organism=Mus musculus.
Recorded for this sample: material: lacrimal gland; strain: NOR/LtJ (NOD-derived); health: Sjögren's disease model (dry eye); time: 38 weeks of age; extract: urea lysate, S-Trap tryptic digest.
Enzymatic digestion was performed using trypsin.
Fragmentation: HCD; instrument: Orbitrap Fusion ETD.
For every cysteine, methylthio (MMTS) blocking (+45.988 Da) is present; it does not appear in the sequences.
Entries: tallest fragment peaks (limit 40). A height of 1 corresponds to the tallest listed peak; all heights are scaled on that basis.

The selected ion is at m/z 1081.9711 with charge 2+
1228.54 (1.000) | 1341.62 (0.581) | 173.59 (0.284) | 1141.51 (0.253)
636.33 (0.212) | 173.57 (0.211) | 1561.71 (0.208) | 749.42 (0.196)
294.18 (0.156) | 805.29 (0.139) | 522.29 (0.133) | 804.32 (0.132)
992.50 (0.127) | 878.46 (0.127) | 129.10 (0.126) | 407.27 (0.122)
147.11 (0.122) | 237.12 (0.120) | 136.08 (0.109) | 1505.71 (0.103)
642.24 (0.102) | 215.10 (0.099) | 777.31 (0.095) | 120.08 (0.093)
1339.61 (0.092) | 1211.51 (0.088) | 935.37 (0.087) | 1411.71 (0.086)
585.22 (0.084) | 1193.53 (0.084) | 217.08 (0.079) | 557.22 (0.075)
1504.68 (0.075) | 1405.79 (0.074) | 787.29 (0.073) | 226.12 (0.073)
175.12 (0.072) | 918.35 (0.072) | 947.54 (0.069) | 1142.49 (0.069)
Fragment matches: {"147.11": "y1 +K", "294.18": "y2 +F", "407.27": "y3 +L", "522.29": "y4 +D", "636.33": "y5 +N", "749.42": "y6 +L", "878.46": "y7 +E", "992.50": "y8 +N", "1141.51": "y9 +C", "1228.54": "y10 +S", "1341.62": "y11 +I", "1504.68": "y12 +Y", "1561.71": "y13 +G", "215.10": "b2 +VD", "129.10": "y1-H2O", "1211.51": "y10-NH3", "585.22": "b6-NH3", "642.24": "b7-NH3", "804.32": "b8-H2O", "805.29": "b8-NH3", "217.08": "int DT", "120.08": "immonium F", "136.08": "immonium Y"}
Proposed sequence: VDTDGNGYISCNELNDLFK
P(correct): 99%
Molecular formula: C91H139N23O34S2; Mass error: -0.9 ppm; Bonds covered: 14 of 18; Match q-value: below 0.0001; Protein match: Plastin-2 (Lcp1, Q61233); Position in protein: 21-39; Protein's organism: Mus musculus; Residues the ladder does not order: V1-D2, T3-N6